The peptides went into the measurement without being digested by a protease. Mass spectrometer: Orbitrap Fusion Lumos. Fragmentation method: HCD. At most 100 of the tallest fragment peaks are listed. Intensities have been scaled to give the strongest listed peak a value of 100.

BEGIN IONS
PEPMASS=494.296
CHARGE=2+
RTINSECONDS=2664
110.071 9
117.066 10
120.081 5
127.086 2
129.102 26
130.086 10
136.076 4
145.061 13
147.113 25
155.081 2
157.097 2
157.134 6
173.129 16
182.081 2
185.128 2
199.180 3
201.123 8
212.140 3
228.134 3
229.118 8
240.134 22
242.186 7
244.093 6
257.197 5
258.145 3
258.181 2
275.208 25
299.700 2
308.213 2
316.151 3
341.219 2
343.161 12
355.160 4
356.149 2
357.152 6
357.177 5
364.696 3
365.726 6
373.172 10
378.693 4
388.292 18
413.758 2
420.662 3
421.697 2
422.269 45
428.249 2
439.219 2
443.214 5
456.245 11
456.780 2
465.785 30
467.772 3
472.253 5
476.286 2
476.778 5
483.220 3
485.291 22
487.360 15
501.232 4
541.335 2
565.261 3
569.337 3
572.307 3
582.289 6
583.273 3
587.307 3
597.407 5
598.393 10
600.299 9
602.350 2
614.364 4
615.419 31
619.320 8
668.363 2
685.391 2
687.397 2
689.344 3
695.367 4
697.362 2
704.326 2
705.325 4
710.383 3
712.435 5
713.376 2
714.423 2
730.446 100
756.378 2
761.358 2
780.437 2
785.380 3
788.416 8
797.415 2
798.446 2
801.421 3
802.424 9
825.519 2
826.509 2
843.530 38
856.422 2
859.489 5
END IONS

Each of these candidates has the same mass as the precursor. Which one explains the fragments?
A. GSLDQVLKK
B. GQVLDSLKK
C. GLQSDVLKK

Selected: A, GSLDQVLKK.

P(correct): 99%
Marked peaks: 117.066 -> a2, 129.102 -> y1-H2O, 130.086 -> y1-NH3, 145.061 -> b2, 147.113 -> y1, 173.129 -> SL-CO internal, 201.123 -> SL internal, 228.134 -> QV internal, 229.118 -> LD internal, 240.134 -> b3-H2O, 242.186 -> LK internal, 244.093 -> DQ internal, 257.197 -> y2-H2O, 258.145 -> b3, 258.181 -> y2-NH3, 275.208 -> y2, 299.700 -> y5-NH3²⁺, 308.213 -> y5²⁺, 316.151 -> SLD internal, 341.219 -> QVL internal, 343.161 -> DQV internal, 355.160 -> b4-H2O, 357.177 -> LDQ internal, 365.726 -> y6²⁺, 373.172 -> b4, 388.292 -> y3, 413.758 -> y7-NH3²⁺, 422.269 -> y7²⁺, 456.245 -> LDQV internal, 456.780 -> y8-H2O²⁺, 465.785 -> y8²⁺, 483.220 -> b5-H2O, 485.291 -> parent-H2O²⁺, 487.360 -> y4, 501.232 -> b5, 572.307 -> a6, 582.289 -> b6-H2O, 583.273 -> b6-NH3, 598.393 -> y5-NH3, 600.299 -> b6, 615.419 -> y5, 695.367 -> b7-H2O, 712.435 -> y6-H2O, 730.446 -> y6, 825.519 -> y7-H2O, 826.509 -> y7-NH3, 843.530 -> y7